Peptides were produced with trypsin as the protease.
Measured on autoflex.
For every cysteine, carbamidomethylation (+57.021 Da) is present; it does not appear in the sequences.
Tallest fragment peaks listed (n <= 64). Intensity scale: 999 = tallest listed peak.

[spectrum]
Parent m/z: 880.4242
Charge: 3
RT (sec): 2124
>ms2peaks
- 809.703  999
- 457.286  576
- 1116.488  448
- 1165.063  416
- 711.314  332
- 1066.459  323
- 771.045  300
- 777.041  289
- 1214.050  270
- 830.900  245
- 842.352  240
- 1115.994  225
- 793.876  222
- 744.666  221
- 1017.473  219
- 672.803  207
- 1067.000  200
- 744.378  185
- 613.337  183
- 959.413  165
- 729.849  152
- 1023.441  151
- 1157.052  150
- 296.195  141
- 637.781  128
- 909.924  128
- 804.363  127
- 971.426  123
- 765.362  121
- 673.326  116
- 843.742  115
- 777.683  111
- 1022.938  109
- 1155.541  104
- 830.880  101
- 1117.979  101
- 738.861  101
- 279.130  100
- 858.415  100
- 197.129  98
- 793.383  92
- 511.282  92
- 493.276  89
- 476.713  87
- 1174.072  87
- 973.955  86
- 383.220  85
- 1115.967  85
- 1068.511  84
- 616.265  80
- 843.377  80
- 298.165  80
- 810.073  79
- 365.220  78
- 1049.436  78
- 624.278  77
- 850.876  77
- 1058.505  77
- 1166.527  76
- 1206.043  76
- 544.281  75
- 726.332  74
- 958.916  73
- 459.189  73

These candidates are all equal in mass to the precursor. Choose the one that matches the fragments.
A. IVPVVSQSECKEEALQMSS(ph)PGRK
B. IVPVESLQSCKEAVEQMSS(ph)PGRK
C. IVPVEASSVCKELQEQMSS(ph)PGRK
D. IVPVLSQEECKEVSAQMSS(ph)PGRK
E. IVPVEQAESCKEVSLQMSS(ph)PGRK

Option A. Matching b and y ions: 10 for A, 6 for B, 6 for C, 6 for D and 6 for E.

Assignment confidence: secure, 98%
Peaks accounted for:
809.703: y21+++
457.286: y4
1116.488: y19++ M+1
1165.063: y21-H3PO4++
711.314: y6
1066.459: y18++
1214.050: y21++
842.352: y7
1115.994: y19++
1017.473: y18-H3PO4++
1067.000: y19-H3PO4++
744.378: y7-H3PO4
613.337: y6-H3PO4
959.413: y16++ M+1
1023.441: y17++ M+1
296.195: int VPV
909.924: y16-H3PO4++
1022.938: y17++
511.282: int PVVSQ
476.713: y8-H2O++
973.955: y17-H3PO4++
624.278: y5
850.876: y14++
958.916: y16++